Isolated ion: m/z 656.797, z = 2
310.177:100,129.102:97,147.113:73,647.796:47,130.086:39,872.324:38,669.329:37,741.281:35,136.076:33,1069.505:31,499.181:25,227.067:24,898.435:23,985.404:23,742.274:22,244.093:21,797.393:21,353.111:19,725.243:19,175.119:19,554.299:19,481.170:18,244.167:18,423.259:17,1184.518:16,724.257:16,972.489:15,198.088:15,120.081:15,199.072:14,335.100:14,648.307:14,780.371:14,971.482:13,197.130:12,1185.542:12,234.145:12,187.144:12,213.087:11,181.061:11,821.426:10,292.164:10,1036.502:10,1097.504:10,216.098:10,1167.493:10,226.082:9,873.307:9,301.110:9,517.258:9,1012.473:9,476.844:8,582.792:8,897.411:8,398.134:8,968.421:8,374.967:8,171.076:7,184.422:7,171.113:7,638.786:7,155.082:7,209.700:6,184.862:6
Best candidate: QDGNTQDMIYK (prob. 0.99)
Mods: none
Monoisotopic mass: 1311.5765 Da
Explained intensity: 67%
Backbone bonds with an ion: 10 of 10
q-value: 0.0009
Observed mass: 1311.579 Da
Order taken from the database: none
Fragment assignments: y1-H2O 129.102, y1-NH3 130.086, Y immonium 136.076, y1 147.113, a2 216.098, b2-H2O 226.082, b2-NH3 227.067, b2 244.093, y2-H2O 292.164, b3 301.110, y2 310.177, b4-NH3 398.134, y3 423.259, b5-NH3 499.181, y4 554.299, precursor-H2O²⁺ 647.796, y5 669.329, b7-H2O 741.281, b7-NH3 742.274, y6-NH3 780.371, y6 797.393, b8-H2O 872.324, b8-NH3 873.307, y7 898.435, b9-H2O 985.404, y8 1012.473, y9 1069.505, y10-NH3 1167.493, y10 1184.518

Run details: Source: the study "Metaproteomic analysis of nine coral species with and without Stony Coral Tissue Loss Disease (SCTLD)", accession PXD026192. Coral skeleton with tissue was lysed in 5% SDS by brushing and tip sonication, then reduced (DTT), alkylated (CAA) and trypsin-digested on micro S-traps; label-free bottom-up LC-MS/MS on an Orbitrap Fusion Lumos. Recorded for this sample: organism: Pseudodiploria clivosa; material: coral nubbin (tissue with skeleton). For digestion, trypsin was used. Instrument = Orbitrap Fusion Lumos.